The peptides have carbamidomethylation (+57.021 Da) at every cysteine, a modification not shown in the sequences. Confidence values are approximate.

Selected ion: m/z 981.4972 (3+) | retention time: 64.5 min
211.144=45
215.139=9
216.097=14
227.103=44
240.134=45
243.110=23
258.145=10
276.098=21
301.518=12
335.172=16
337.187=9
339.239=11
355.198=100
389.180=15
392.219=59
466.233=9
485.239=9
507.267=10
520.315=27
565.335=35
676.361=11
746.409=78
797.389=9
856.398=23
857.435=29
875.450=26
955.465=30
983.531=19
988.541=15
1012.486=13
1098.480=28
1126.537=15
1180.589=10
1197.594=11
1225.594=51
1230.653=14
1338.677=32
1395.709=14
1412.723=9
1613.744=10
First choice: SAGFADAVHVGGGVIGW[+31.9898]VNQIEPEKPIY [85%]
PTMs: dioxidation on W17
Mass error: +3.0 ppm
Share of listed intensity explained: 84%
Bond coverage: 15 of 27
Protein: Adenylyltransferase/sulfurtransferase MoeZ (moeZ, A0ABY6IB72)
Residues: 365-392
Organism: Streptomyces peucetius
Stretches of unproven order: S1-G3, F4-H9, N19-Q20, P23-E24, P26-Y28
Ions assigned: {"int. PI": 211.144, "b3": 216.097, "int. EP": 227.103, "int. EK-18": 240.134, "int. NQ": 243.110, "int. EK": 258.145, "int. GW[+31.9898]": 276.098, "int. PEK-18": 337.187, "int. KPI": 339.239, "int. PEK": 355.198, "int. IGW[+31.9898]": 389.180, "y3": 392.219, "int. NQIE": 485.239, "y4": 520.315, "int. PEKPI": 565.335, "y6": 746.409, "b9": 856.398, "y7-18": 857.435, "y7": 875.450, "b10": 955.465, "y8": 988.541, "b11": 1012.486, "b13": 1126.537, "b14": 1225.594, "y10": 1230.653, "b15": 1338.677, "b16": 1395.709, "b17": 1613.744}

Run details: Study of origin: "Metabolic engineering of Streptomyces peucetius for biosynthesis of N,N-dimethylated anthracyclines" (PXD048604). The biological source of the sample is Streptomyces peucetius subsp. caesius. Biomass lysed in SDS buffer, chloroform-methanol precipitation, RapiGest, DTT/iodoacetamide, trypsin digestion, StageTip C18 desalting; nanoLC (HSS T3 C18) on Q Exactive HF, positive DDA, MaxQuant LFQ. Enzyme: trypsin. The fragmentation method was HCD, and the measurements were made on Q Exactive HF.